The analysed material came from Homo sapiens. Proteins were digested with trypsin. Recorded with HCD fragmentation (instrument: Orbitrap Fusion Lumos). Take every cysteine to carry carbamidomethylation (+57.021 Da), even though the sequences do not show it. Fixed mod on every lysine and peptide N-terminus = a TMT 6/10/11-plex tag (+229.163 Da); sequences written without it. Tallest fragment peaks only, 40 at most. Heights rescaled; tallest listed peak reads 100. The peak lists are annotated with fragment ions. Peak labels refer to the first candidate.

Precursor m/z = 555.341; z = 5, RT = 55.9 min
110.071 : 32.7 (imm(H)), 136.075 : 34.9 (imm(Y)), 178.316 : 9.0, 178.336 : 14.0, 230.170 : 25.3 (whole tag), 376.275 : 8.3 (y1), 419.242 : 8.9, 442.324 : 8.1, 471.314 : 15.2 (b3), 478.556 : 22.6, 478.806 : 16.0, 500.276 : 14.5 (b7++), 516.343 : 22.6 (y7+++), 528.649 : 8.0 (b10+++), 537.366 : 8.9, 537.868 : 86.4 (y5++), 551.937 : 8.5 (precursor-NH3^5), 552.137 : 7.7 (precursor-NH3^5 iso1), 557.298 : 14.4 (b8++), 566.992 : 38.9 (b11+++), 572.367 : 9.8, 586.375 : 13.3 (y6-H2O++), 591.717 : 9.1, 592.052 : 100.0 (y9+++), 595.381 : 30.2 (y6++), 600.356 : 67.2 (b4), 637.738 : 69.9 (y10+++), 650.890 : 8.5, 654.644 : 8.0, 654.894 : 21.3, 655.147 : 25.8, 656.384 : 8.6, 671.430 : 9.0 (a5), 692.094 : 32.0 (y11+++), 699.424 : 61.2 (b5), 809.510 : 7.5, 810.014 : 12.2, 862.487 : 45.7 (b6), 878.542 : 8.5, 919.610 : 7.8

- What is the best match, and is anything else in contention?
  1) IGAEVYHNLKN(deam)VIKEK, 90%

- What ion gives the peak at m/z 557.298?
  m/z 557.298 is due to b8++, that is, the first 8 residues (IGAEVYHN), charge 2+.

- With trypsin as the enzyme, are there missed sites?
  2 skipped, after K10 and K14.

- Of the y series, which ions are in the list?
  y1, y5, y6, y7, y9, y10 and y11.

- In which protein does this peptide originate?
  Alpha-enolase (ENO1, P06733), residues 184 to 199.